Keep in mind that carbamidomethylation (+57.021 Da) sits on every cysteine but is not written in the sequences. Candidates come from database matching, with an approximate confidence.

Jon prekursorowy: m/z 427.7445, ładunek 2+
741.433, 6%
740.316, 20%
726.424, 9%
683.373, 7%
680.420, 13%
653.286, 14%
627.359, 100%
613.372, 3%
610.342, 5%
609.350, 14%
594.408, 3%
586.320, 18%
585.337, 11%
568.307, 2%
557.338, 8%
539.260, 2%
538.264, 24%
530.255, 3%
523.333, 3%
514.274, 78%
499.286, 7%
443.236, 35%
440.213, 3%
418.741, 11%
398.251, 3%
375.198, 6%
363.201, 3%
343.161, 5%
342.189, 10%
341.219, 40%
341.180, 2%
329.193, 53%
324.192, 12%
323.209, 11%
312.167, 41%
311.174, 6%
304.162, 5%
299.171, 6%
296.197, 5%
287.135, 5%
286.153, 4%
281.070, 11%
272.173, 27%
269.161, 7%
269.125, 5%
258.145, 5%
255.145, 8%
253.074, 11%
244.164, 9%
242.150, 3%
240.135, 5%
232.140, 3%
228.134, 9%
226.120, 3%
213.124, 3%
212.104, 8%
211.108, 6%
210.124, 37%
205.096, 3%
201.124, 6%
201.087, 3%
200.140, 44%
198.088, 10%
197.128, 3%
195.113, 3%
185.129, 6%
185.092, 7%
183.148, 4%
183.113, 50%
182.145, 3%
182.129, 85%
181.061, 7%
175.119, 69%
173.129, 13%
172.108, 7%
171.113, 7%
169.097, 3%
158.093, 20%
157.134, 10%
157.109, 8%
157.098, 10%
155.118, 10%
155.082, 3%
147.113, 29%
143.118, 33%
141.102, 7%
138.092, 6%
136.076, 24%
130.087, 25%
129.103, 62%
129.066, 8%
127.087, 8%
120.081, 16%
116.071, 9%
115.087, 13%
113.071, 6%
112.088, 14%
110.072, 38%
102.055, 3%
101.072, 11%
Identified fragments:
* 101.072 = a1
* 112.088 = Imm-R-NH3
* 127.087 = int(PG-CO)
* 155.082 = int(PG)
* 157.109 = y1-H2O
* 157.134 = int(IA-CO)
* 158.093 = y1-NH3
* 175.119 = y1
* 185.129 = int(IA)
* 200.140 = a2
* 210.124 = b2-H2O
* 211.108 = b2-NH3
* 212.104 = int(NP)
* 228.134 = b2
* 232.140 = y2
* 269.125 = int(NPG)
* 299.171 = int(IAN)
* 312.167 = y3-NH3
* 323.209 = b3-H2O
* 324.192 = b3-NH3
* 329.193 = y3
* 341.219 = b3
* 418.741 = p-H2O++
* 443.236 = y4
* 514.274 = y5
* 627.359 = y6
* 726.424 = y7
Match: QVIANPGR
Match probability: 99%
Elemental formula: C36H63N13O11
Calculated monoisotopic mass: 853.4770 Da
Precursor mass error: -3.0 ppm
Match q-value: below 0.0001
From protein: Small ribosomal subunit protein uS4m (NAM9, Q7SA90)
Neutral mass: 853.474 Da

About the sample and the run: The biological source of the sample is Neurospora crassa. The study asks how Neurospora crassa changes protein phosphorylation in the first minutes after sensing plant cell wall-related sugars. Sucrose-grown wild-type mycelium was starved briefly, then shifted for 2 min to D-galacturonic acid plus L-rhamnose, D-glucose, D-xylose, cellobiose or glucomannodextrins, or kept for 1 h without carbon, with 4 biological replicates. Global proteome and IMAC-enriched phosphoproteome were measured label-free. Conditions of this sample: strain: FGSC 2489; genotype: wild type; medium: Vogel's salts, pre-grown on 2% sucrose; treatment: D-galacturonic acid + L-rhamnose; dose: 1 mM each; time: 2 minute. enzyme=trypsin. Data were collected on Q Exactive.